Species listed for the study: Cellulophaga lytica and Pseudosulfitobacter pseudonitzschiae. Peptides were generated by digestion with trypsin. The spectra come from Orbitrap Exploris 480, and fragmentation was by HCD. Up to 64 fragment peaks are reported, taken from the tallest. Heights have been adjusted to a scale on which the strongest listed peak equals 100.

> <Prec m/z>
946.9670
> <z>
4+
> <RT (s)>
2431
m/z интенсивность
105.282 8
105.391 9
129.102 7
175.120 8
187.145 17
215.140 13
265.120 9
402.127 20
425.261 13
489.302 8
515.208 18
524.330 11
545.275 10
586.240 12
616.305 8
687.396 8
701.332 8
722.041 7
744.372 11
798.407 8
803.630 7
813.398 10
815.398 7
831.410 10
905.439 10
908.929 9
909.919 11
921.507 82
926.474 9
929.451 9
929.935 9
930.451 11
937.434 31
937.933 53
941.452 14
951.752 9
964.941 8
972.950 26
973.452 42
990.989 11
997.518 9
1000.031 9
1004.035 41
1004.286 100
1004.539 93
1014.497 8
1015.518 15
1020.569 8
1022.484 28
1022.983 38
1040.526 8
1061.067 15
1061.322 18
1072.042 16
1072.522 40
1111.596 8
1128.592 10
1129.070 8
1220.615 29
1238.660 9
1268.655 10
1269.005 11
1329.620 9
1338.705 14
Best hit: TIMQAAQSIALGDNDIVVAGGMENM[Oxidation]SMVPHYVHLR, uncertain, 45%; alternatively TIMQAAQSIALGDNDIVVAGGM[Oxidation]ENMSMVPHYVHLR, uncertain, 40%; alternatively TIMQAAQSIALGDNDIVVAGGMENMSM[Oxidation]VPHYVHLR, outside chance, 15%
Positional isomers that this scan does not fully resolve.
Protein match: acetyl-CoA C-acetyltransferase (Celly_2417, F0RHG8)
Position in protein: 94-128
Observed mass: 3783.839 Da
Matched peaks (best match): y1 = 175.120, a2 = 187.145, b2 = 215.140, int(GDND) = 402.127, y3 = 425.261, y4 = 524.330, b5 = 545.275, b6 = 616.305, y5 = 687.396, b7 = 744.372, b8-18 = 813.398, b8 = 831.410, y15^2+ = 908.929, y7 = 921.507, b9-18 = 926.474, y16^2+ = 937.434, y16^2+ isotope = 937.933, y17^2+ = 972.950, y17^2+ isotope = 973.452, b10-18 = 997.518, y28^3+ = 1014.497, b10 = 1015.518, y8 = 1020.569, y18^2+ = 1022.484, y18^2+ isotope = 1022.983, b11-17 = 1111.596, b11 = 1128.592, y10-18 = 1220.615, y10 = 1238.660